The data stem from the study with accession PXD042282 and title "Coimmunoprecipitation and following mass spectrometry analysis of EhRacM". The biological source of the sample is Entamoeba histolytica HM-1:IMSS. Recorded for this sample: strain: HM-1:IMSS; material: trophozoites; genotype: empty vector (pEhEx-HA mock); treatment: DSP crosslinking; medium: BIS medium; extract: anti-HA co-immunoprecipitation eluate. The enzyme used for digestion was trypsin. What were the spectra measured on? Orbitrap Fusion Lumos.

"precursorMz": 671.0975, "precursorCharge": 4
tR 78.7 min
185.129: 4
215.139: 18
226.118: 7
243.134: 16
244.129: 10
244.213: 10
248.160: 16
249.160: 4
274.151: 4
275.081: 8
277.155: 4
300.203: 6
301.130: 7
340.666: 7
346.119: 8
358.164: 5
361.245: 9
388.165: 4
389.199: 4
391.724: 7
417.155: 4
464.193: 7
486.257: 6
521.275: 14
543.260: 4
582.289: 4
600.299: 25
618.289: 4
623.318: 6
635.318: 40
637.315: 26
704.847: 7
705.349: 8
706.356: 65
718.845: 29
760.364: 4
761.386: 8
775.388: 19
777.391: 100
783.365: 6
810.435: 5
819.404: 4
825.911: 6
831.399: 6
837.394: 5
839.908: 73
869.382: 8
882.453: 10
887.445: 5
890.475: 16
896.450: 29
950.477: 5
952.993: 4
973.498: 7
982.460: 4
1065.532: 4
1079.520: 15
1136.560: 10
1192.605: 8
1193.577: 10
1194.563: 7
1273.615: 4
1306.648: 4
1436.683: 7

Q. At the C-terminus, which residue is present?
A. Lysine, written K.

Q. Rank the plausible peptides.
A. IEDKNPLYYHYIELLAANC[Carbamidomethyl]LTK
Assignment confidence: secure

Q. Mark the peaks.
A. 185.129 (internal-LA) | 215.139 (a2) | 243.134 (b2) | 244.129 (internal-DK) | 248.160 (y2) | 249.160 (internal-LY-CO) | 275.081 (internal-NC[Carbamidomethyl]) | 277.155 (internal-LY) | 301.130 (internal-YH) | 340.666 (b6-NH3^2+) | 346.119 (internal-ANC[Carbamidomethyl]) | 358.164 (b3) | 361.245 (y3) | 388.165 (internal-NC[Carbamidomethyl]L) | 389.199 (y7^2+) | 417.155 (internal-AANC[Carbamidomethyl]) | 464.193 (internal-YYH) | 486.257 (b4) | 521.275 (y4) | 543.260 (internal-HYIE) | 582.289 (b5-H2O) | 600.299 (b5) | 618.289 (y5-NH3) | 635.318 (y5) | 637.315 (b10^2+) | 706.356 (y6) | 718.845 (b11^2+) | 760.364 (y7-NH3) | 775.388 (b12^2+) | 777.391 (y7) | 810.435 (b7) | 831.399 (b13-NH3^2+) | 837.394 (internal-PLYYHY) | 839.908 (b13^2+) | 887.445 (b14-H2O^2+) | 890.475 (y8) | 896.450 (b14^2+) | 952.993 (b15^2+) | 973.498 (b8) | 1136.560 (b9) | 1273.615 (b10) | 1436.683 (b11)

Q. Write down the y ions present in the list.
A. y2, y3, y4, y5, y6, y7 and y8.

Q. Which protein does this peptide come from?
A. ATP/GTP-binding protein, putative (EHI_008100, C4LYE5), residues 187 to 208.

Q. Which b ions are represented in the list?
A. b2, b3, b4, b5, b7, b8, b9, b10, b11, b12, b13, b14 and b15.